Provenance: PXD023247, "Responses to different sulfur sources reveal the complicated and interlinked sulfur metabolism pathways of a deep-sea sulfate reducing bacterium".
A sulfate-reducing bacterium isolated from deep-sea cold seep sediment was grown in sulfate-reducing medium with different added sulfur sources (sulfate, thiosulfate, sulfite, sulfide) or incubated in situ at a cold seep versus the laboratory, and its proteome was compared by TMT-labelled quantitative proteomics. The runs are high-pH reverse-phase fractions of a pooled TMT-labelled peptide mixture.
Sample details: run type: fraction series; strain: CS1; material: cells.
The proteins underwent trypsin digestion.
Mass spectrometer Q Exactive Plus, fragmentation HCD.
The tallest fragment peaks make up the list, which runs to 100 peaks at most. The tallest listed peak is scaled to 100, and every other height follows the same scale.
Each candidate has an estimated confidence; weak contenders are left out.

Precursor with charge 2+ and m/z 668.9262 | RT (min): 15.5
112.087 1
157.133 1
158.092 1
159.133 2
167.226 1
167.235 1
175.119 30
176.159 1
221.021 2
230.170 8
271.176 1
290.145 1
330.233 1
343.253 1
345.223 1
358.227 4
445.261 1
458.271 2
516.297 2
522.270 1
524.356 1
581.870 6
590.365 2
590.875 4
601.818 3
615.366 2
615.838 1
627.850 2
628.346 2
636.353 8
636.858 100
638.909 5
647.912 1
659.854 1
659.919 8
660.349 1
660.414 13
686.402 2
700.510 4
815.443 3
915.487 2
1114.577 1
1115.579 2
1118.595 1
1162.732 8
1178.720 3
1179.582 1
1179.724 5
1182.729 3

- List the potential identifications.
  [TMT6plex]-LK[TMT6plex]PLHDR 0.95

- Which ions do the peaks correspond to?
  m/z 175.119: y1
m/z 660.414: precursor-NH3^2
m/z 659.919: precursor-H2O^2
m/z 230.170: tag ion
m/z 1162.732: b6
m/z 581.870: b6^2
m/z 700.510: b2
m/z 343.253: b1
m/z 158.092: y1-NH3
m/z 524.356: b5^2
m/z 112.087: imm R-NH3
m/z 290.145: y2
Apparently also in the isolation window: [TMT6plex]-QSAVAESM[Oxidation]LR (2+, m/z 668.86): b2 445.261, b3 516.297, y4 522.270, b4 615.366, b5 686.402, b6 815.443